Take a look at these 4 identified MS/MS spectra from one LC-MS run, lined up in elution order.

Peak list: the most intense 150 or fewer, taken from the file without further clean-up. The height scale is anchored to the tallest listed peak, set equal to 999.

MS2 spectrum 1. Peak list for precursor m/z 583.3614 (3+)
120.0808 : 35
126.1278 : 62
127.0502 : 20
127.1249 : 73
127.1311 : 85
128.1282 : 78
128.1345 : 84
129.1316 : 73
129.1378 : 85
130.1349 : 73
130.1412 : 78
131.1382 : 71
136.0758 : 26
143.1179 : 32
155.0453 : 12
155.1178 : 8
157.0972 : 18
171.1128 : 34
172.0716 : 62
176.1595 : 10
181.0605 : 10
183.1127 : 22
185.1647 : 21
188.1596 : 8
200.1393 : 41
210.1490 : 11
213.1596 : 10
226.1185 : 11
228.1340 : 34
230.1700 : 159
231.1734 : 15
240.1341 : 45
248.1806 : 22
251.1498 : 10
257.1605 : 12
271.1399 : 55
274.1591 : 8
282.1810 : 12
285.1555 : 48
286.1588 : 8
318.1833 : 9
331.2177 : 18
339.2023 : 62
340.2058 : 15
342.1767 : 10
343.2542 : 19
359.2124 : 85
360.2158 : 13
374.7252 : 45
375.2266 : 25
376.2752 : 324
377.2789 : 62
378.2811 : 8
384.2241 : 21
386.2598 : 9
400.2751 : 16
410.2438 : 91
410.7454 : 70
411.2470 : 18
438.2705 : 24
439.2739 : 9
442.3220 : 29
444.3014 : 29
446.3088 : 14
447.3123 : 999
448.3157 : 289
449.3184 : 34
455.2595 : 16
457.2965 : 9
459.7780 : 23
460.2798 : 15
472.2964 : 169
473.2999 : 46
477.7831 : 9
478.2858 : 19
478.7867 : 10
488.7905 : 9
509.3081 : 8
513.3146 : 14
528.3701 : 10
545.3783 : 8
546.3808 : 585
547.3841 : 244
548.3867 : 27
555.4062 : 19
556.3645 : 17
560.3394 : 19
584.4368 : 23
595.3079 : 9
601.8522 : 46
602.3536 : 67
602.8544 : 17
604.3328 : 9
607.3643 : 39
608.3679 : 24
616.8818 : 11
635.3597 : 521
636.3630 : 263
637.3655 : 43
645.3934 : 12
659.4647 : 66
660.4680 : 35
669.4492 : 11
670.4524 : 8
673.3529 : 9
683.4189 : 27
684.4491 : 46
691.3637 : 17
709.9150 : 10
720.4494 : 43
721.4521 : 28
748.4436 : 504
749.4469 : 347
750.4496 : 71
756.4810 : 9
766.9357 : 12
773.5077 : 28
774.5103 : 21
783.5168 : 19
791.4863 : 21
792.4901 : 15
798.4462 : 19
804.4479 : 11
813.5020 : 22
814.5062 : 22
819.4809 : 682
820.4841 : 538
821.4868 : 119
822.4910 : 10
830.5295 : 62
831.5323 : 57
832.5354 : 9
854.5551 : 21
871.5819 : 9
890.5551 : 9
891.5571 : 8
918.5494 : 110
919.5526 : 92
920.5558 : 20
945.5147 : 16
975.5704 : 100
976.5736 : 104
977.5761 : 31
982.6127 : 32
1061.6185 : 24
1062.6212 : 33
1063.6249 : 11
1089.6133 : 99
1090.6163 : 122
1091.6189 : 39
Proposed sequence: (tmt)-ELYIAVGNLVAK(tmt)
Confidence: 0.99
Theoretical neutral mass: 1747.0650 Da; Error: -1.5 ppm; Measured neutral mass: 1747.062 Da
Assigned peaks:
- reporter ion, 126.1278
- reporter ion, 127.1249
- reporter ion, 127.1311
- reporter ion, 128.1282
- reporter ion, 128.1345
- reporter ion, 129.1316
- reporter ion, 129.1378
- reporter ion, 130.1349
- reporter ion, 130.1412
- reporter ion, 131.1382
- immonium Y, 136.0758
- internal AV-CO, 143.1179
- internal VG, 157.0972
- internal AV, 171.1128
- internal GN, 172.0716
- internal LV-CO, 185.1647
- internal NL-CO, 200.1393
- internal LV, 213.1596
- internal NL, 228.1340
- whole tag, 230.1700
- whole tag isotope, 231.1734
- internal VGN, 271.1399
- internal GNL, 285.1555
- internal GNL isotope, 286.1588
- a1, 331.2177
- internal AVGN, 342.1767
- b1, 359.2124
- b1 isotope, 360.2158
- y1, 376.2752
- y1 isotope, 377.2789
- y1 2nd isotope, 378.2811
- internal VGNL, 384.2241
- a2, 444.3014
- y2, 447.3123
- y2 isotope, 448.3157
- y2 2nd isotope, 449.3184
- b2, 472.2964
- b2 isotope, 473.2999
- y3-H2O, 528.3701
- y3, 546.3808
- y3 isotope, 547.3841
- y3 2nd isotope, 548.3867
- a3, 607.3643
- a3 isotope, 608.3679
- b3, 635.3597
- b3 isotope, 636.3630
- b3 2nd isotope, 637.3655
- y4, 659.4647
- y4 isotope, 660.4680
- a4, 720.4494
- a4 isotope, 721.4521
- b4, 748.4436
- b4 isotope, 749.4469
- b4 2nd isotope, 750.4496
- y5-NH3, 756.4810
- y5, 773.5077
- y5 isotope, 774.5103
- a5, 791.4863
- a5 isotope, 792.4901
- y6-NH3, 813.5020
- y6-NH3 isotope, 814.5062
- b5, 819.4809
- b5 isotope, 820.4841
- b5 2nd isotope, 821.4868
- b5 3rd isotope, 822.4910
- y6, 830.5295
- y6 isotope, 831.5323
- y6 2nd isotope, 832.5354
- a6, 890.5551
- a6 isotope, 891.5571
- b6, 918.5494
- b6 isotope, 919.5526
- b6 2nd isotope, 920.5558
- b7, 975.5704
- b7 isotope, 976.5736
- b7 2nd isotope, 977.5761
- a8, 1061.6185
- b8, 1089.6133
- b8 isotope, 1090.6163
- b8 2nd isotope, 1091.6189

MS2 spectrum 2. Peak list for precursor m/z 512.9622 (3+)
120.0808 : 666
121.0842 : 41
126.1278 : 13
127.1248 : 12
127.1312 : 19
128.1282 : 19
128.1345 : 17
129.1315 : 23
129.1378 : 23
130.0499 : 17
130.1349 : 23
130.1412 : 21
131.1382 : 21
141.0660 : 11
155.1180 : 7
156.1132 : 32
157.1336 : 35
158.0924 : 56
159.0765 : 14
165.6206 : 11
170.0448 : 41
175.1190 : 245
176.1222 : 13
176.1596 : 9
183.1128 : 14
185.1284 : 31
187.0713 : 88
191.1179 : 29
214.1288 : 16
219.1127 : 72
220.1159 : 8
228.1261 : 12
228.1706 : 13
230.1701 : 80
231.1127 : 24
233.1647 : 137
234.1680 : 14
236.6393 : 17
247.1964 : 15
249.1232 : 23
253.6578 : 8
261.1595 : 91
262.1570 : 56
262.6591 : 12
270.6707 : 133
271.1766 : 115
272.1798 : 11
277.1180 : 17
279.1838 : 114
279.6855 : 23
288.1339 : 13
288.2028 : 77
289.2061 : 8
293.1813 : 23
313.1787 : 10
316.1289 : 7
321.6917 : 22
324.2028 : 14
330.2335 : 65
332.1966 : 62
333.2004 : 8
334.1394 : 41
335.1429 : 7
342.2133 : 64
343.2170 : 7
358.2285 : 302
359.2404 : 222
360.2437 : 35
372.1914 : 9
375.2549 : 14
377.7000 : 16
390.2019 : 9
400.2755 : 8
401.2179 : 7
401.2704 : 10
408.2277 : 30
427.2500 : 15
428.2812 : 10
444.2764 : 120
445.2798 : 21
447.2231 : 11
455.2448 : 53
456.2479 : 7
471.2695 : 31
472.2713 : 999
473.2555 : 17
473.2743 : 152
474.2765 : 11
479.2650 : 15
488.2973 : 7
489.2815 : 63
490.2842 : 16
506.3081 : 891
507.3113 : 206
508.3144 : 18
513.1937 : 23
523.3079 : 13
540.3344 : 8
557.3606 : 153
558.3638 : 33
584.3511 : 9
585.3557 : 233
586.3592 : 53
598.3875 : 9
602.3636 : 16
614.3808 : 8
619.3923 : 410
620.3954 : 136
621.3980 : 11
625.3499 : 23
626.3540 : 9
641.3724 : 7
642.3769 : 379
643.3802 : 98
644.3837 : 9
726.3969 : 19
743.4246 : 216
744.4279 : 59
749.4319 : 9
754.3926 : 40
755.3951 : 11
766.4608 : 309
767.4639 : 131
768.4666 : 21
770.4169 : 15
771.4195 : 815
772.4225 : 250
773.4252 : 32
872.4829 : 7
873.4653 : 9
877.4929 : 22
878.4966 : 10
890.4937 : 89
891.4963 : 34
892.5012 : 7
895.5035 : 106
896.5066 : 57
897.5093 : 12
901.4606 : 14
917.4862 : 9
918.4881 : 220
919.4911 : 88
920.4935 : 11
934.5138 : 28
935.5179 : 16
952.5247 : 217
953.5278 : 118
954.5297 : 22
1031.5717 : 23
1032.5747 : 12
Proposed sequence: (tmt)-QNIGEFLFALR
Confidence: 0.99
Theoretical neutral mass: 1535.8663 Da; Error: -1.0 ppm; Measured neutral mass: 1535.865 Da
Assigned peaks:
- immonium F, 120.0808
- immonium F isotope, 121.0842
- reporter ion, 126.1278
- reporter ion, 127.1248
- reporter ion, 127.1312
- reporter ion, 128.1282
- reporter ion, 128.1345
- reporter ion, 129.1315
- reporter ion, 129.1378
- reporter ion, 130.1349
- reporter ion, 130.1412
- reporter ion, 131.1382
- internal AL-CO, 157.1336
- y1-NH3, 158.0924
- internal GE-CO, 159.0765
- y1, 175.1190
- y1 isotope, 176.1222
- internal AL, 185.1284
- internal GE, 187.0713
- internal FA-CO, 191.1179
- internal FA, 219.1127
- internal FA isotope, 220.1159
- whole tag, 230.1701
- internal FL-CO, 233.1647
- internal FL-CO isotope, 234.1680
- internal EF-CO, 249.1232
- y4^2+, 253.6578
- internal FL, 261.1595
- y2-NH3, 271.1766
- y2-NH3 isotope, 272.1798
- internal EF, 277.1180
- y2, 288.2028
- y2 isotope, 289.2061
- internal GEF-H2O, 316.1289
- a1, 330.2335
- internal LFA, 332.1966
- internal LFA isotope, 333.2004
- internal GEF, 334.1394
- internal GEF isotope, 335.1429
- y3-NH3, 342.2133
- y3-NH3 isotope, 343.2170
- b1, 358.2285
- y3, 359.2404
- y3 isotope, 360.2437
- internal EFL-H2O, 372.1914
- internal EFL, 390.2019
- internal FLF, 408.2277
- a2, 444.2764
- internal LFAL, 445.2798
- internal IGEF, 447.2231
- b2-NH3, 455.2448
- b2-NH3 isotope, 456.2479
- b2, 472.2713
- b2 isotope, 473.2743
- b2 2nd isotope, 474.2765
- internal FLFA, 479.2650
- y4-H2O, 488.2973
- y4-NH3, 489.2815
- y4-NH3 isotope, 490.2842
- y4, 506.3081
- y4 isotope, 507.3113
- y4 2nd isotope, 508.3144
- a3, 557.3606
- a3 isotope, 558.3638
- b3, 585.3557
- b3 isotope, 586.3592
- y5-NH3, 602.3636
- a4, 614.3808
- y5, 619.3923
- y5 isotope, 620.3954
- y5 2nd isotope, 621.3980
- b4-NH3, 625.3499
- b4-NH3 isotope, 626.3540
- b4, 642.3769
- b4 isotope, 643.3802
- b4 2nd isotope, 644.3837
- a5, 743.4246
- a5 isotope, 744.4279
- y6-NH3, 749.4319
- b5-NH3, 754.3926
- b5-NH3 isotope, 755.3951
- y6, 766.4608
- y6 isotope, 767.4639
- y6 2nd isotope, 768.4666
- b5, 771.4195
- b5 isotope, 772.4225
- b5 2nd isotope, 773.4252
- y7-H2O, 877.4929
- y7-H2O isotope, 878.4966
- a6, 890.4937
- a6 isotope, 891.4963
- a6 2nd isotope, 892.5012
- y7, 895.5035
- y7 isotope, 896.5066
- y7 2nd isotope, 897.5093
- b6-NH3, 901.4606
- b6, 918.4881
- b6 isotope, 919.4911
- b6 2nd isotope, 920.4935
- y8-H2O, 934.5138
- y8-H2O isotope, 935.5179
- y8, 952.5247
- y8 isotope, 953.5278
- y8 2nd isotope, 954.5297
- b7, 1031.5717
- b7 isotope, 1032.5747

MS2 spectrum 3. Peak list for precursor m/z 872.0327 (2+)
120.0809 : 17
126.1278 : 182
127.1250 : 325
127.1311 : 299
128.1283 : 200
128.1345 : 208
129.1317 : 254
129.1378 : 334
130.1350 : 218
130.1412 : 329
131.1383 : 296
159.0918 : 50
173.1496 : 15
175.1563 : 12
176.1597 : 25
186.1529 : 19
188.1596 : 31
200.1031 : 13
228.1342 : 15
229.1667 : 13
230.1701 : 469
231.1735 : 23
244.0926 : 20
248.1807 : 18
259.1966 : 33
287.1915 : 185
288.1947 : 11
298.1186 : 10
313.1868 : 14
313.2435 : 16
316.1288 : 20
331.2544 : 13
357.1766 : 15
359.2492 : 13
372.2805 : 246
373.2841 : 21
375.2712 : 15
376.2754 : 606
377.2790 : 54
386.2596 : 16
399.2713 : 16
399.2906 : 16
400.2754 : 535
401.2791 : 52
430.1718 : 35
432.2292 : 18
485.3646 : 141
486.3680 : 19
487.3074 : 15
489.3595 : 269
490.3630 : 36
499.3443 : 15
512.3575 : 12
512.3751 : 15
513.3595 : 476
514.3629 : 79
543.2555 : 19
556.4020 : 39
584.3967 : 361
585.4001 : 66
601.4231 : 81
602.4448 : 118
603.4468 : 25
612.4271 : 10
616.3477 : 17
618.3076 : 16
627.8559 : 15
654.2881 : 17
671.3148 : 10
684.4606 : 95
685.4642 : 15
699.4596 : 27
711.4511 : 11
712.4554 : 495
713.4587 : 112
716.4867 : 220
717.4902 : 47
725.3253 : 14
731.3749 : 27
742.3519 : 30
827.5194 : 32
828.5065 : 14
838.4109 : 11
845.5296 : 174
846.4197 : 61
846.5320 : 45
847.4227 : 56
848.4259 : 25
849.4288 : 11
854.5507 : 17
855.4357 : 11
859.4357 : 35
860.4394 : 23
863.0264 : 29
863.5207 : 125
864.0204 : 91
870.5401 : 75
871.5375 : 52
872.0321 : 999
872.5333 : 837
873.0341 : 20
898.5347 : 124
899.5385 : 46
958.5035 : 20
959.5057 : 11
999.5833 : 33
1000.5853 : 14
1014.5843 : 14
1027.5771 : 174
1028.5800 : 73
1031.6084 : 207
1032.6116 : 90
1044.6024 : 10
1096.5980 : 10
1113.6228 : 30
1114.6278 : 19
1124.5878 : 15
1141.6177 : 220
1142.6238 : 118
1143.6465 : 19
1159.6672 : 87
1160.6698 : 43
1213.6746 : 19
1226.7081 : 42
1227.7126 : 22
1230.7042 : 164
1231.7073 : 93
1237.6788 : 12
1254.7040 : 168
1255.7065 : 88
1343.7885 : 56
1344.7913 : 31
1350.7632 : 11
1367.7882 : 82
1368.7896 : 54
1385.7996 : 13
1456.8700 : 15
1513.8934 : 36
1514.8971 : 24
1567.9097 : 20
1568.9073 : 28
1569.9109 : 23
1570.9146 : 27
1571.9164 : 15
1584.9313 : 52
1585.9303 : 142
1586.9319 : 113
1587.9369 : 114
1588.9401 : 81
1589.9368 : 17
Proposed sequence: (tmt)-GLIAQWENLIK(tmt)
Confidence: 0.99
Theoretical neutral mass: 1742.0496 Da; Error: +0.7 ppm; Measured neutral mass: 1742.051 Da
Assigned peaks:
- reporter ion, 126.1278
- reporter ion, 127.1250
- reporter ion, 127.1311
- reporter ion, 128.1283
- reporter ion, 128.1345
- reporter ion, 129.1317
- reporter ion, 129.1378
- reporter ion, 130.1350
- reporter ion, 130.1412
- reporter ion, 131.1383
- immonium W, 159.0918
- internal AQ, 200.1031
- internal NL, 228.1342
- whole tag, 230.1701
- whole tag isotope, 231.1735
- internal EN, 244.0926
- a1, 259.1966
- b1, 287.1915
- b1 isotope, 288.1947
- internal WE-H2O, 298.1186
- internal IAQ, 313.1868
- internal WE, 316.1288
- internal ENL, 357.1766
- y1-NH3, 359.2492
- a2, 372.2805
- a2 isotope, 373.2841
- y1, 376.2754
- y1 isotope, 377.2790
- b2, 400.2754
- b2 isotope, 401.2791
- internal WEN, 430.1718
- a3, 485.3646
- a3 isotope, 486.3680
- y2, 489.3595
- y2 isotope, 490.3630
- b3, 513.3595
- b3 isotope, 514.3629
- internal WENL, 543.2555
- a4, 556.4020
- b4, 584.3967
- b4 isotope, 585.4001
- y3, 602.4448
- y3 isotope, 603.4468
- a5, 684.4606
- a5 isotope, 685.4642
- y4-NH3, 699.4596
- b5, 712.4554
- b5 isotope, 713.4587
- y4, 716.4867
- y4 isotope, 717.4902
- y5-H2O, 827.5194
- y5-NH3, 828.5065
- y5, 845.5296
- y5 isotope, 846.5320
- precursor-H2O^2+, 863.0264
- precursor-NH3^2+, 863.5207
- precursor-NH3^2+ isotope, 864.0204
- a6, 870.5401
- a6 isotope, 871.5375
- precursor^2+, 872.0321
- precursor^2+ isotope, 872.5333
- precursor^2+ 2nd isotope, 873.0341
- b6, 898.5347
- b6 isotope, 899.5385
- a7, 999.5833
- a7 isotope, 1000.5853
- y6-NH3, 1014.5843
- b7, 1027.5771
- b7 isotope, 1028.5800
- y6, 1031.6084
- y6 isotope, 1032.6116
- a8, 1113.6228
- a8 isotope, 1114.6278
- b8-NH3, 1124.5878
- b8, 1141.6177
- b8 isotope, 1142.6238
- y7, 1159.6672
- y7 isotope, 1160.6698
- y8-NH3, 1213.6746
- a9, 1226.7081
- a9 isotope, 1227.7126
- y8, 1230.7042
- y8 isotope, 1231.7073
- b9-NH3, 1237.6788
- b9, 1254.7040
- b9 isotope, 1255.7065
- y9, 1343.7885
- y9 isotope, 1344.7913
- b10-NH3, 1350.7632
- b10, 1367.7882
- b10 isotope, 1368.7896
- y10, 1456.8700

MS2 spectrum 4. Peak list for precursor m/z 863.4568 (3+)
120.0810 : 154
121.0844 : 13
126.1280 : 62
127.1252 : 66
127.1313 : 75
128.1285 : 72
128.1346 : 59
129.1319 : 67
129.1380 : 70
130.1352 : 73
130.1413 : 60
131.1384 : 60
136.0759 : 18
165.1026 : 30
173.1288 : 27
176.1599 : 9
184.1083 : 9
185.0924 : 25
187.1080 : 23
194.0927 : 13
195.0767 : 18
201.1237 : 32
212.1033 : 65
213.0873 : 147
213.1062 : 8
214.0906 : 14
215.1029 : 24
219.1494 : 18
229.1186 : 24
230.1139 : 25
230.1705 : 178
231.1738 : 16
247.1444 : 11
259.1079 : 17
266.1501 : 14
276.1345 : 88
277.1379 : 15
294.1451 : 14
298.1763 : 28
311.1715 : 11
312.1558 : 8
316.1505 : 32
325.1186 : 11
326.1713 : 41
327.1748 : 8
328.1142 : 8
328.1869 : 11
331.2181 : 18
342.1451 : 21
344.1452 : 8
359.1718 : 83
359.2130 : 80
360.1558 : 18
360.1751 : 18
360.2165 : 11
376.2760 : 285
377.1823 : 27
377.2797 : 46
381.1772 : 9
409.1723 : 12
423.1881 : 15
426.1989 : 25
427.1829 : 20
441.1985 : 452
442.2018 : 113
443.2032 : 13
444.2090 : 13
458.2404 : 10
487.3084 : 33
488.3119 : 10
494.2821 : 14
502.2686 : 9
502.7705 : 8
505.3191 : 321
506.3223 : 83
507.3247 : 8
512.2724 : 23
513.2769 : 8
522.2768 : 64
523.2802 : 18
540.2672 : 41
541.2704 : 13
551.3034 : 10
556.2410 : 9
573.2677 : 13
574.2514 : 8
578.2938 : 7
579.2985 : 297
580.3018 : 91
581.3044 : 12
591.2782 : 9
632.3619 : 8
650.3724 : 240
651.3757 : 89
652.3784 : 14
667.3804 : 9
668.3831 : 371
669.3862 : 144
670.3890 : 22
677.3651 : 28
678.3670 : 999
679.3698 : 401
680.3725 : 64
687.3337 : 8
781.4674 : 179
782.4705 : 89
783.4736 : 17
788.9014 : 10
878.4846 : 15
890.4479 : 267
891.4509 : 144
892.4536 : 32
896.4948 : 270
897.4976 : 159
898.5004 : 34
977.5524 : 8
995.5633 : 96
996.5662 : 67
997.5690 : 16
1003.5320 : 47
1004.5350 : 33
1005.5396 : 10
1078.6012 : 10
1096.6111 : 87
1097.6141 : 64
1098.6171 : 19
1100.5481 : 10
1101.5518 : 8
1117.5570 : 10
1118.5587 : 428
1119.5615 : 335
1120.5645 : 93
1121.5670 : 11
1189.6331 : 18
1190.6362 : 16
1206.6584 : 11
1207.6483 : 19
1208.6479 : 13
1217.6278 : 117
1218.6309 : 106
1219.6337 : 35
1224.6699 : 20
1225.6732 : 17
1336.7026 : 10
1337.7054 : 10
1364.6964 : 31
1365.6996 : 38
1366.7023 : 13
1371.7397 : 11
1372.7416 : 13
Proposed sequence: (tmt)-EYGVPDIDVFQTVDLYEK(tmt)
Confidence: 0.99
Theoretical neutral mass: 2587.3463 Da; Error: +0.9 ppm; Measured neutral mass: 2587.349 Da
Assigned peaks:
- immonium F, 120.0810
- immonium F isotope, 121.0844
- reporter ion, 126.1280
- reporter ion, 127.1252
- reporter ion, 127.1313
- reporter ion, 128.1285
- reporter ion, 128.1346
- reporter ion, 129.1319
- reporter ion, 129.1380
- reporter ion, 130.1352
- reporter ion, 130.1413
- reporter ion, 131.1384
- immonium Y, 136.0759
- internal TV-CO, 173.1288
- internal PD-CO, 185.0924
- internal DV-CO, 187.1080
- internal TV, 201.1237
- internal QT-H2O, 212.1033
- internal PD, 213.0873
- internal QT-H2O isotope, 213.1062
- internal PD isotope, 214.0906
- internal DV, 215.1029
- internal VF-CO, 219.1494
- internal DI, 229.1186
- internal QT, 230.1139
- whole tag, 230.1705
- whole tag isotope, 231.1738
- internal VF, 247.1444
- internal FQ, 276.1345
- internal FQ isotope, 277.1379
- internal VPD, 312.1558
- internal TVD, 316.1505
- internal PDI, 326.1713
- internal PDI isotope, 327.1748
- internal IDV, 328.1869
- a1, 331.2181
- internal DID, 344.1452
- internal FQT-H2O, 359.1718
- b1, 359.2130
- internal FQT-H2O isotope, 360.1751
- b1 isotope, 360.2165
- y1, 376.2760
- internal FQT, 377.1823
- y1 isotope, 377.2797
- internal PDID, 441.1985
- internal PDID isotope, 442.2018
- internal PDID 2nd isotope, 443.2032
- internal QTVD, 444.2090
- y2-H2O, 487.3084
- y2-H2O isotope, 488.3119
- a2, 494.2821
- y2, 505.3191
- y2 isotope, 506.3223
- y2 2nd isotope, 507.3247
- b2, 522.2768
- b2 isotope, 523.2802
- internal PDIDV, 540.2672
- internal PDIDV isotope, 541.2704
- a3, 551.3034
- b3, 579.2985
- b3 isotope, 580.3018
- b3 2nd isotope, 581.3044
- y3-H2O, 650.3724
- y3-H2O isotope, 651.3757
- y3-H2O 2nd isotope, 652.3784
- y3, 668.3831
- y3 isotope, 669.3862
- y3 2nd isotope, 670.3890
- y9-H2O^2+, 677.3651
- b4, 678.3670
- b4 isotope, 679.3698
- b4 2nd isotope, 680.3725
- internal PDIDVF, 687.3337
- y4, 781.4674
- y4 isotope, 782.4705
- y4 2nd isotope, 783.4736
- y5-H2O, 878.4846
- b6, 890.4479
- b6 isotope, 891.4509
- b6 2nd isotope, 892.4536
- y5, 896.4948
- y5 isotope, 897.4976
- y5 2nd isotope, 898.5004
- y6-H2O, 977.5524
- y6, 995.5633
- y6 isotope, 996.5662
- y6 2nd isotope, 997.5690
- b7, 1003.5320
- b7 isotope, 1004.5350
- b7 2nd isotope, 1005.5396
- y7-H2O, 1078.6012
- y7, 1096.6111
- y7 isotope, 1097.6141
- y7 2nd isotope, 1098.6171
- b8-H2O, 1100.5481
- b8-H2O isotope, 1101.5518
- b8, 1118.5587
- b8 isotope, 1119.5615
- b8 2nd isotope, 1120.5645
- b8 3rd isotope, 1121.5670
- a9, 1189.6331
- a9 isotope, 1190.6362
- y8-H2O, 1206.6584
- y8-NH3, 1207.6483
- y8-NH3 isotope, 1208.6479
- b9, 1217.6278
- b9 isotope, 1218.6309
- b9 2nd isotope, 1219.6337
- y8, 1224.6699
- y8 isotope, 1225.6732
- a10, 1336.7026
- a10 isotope, 1337.7054
- b10, 1364.6964
- b10 isotope, 1365.6996
- b10 2nd isotope, 1366.7023
- y9, 1371.7397
- y9 isotope, 1372.7416

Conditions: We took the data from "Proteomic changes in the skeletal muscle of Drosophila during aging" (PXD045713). Sample: Drosophila melanogaster. Proteins were digested with trypsin. Fragment spectra were generated by HCD and measured on Orbitrap Fusion.